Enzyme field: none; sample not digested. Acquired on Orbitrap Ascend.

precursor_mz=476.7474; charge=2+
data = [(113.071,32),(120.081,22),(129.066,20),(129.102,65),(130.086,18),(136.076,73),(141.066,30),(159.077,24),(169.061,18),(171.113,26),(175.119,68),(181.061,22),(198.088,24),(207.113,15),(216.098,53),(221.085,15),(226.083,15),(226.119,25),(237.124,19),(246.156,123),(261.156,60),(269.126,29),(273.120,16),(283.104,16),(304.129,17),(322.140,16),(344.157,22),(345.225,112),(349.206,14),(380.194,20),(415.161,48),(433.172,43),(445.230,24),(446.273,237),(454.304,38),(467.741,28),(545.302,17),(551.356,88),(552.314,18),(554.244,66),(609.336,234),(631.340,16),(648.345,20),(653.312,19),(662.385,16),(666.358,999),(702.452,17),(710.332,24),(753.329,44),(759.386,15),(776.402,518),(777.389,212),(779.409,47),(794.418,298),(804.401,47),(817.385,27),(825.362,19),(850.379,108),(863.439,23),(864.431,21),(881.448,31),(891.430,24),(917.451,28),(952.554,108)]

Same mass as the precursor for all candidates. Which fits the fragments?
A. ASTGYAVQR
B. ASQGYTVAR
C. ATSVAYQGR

B (ASQGYTVAR). b and y ions with a match: 4 for A, 10 for B and 2 for C.

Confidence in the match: very high
Marked peaks: 136.076 (immonium Y), 141.066 (b2-H2O+), 159.077 (b2+), 171.113 (int VA), 175.119 (y1+), 198.088 (int SQ-H2O), 216.098 (int SQ), 246.156 (y2+), 269.126 (b3-H2O+), 273.120 (int SQG), 304.129 (int GYT-H2O), 322.140 (int GYT), 344.157 (b4+), 345.225 (y3+), 446.273 (y4+), 467.741 (precursor-H2O++), 609.336 (y5+), 648.345 (y6-H2O+), 666.358 (y6+), 776.402 (y7-H2O+), 777.389 (y7-NH3+), 794.418 (y7+), 863.439 (y8-H2O+), 881.448 (y8+)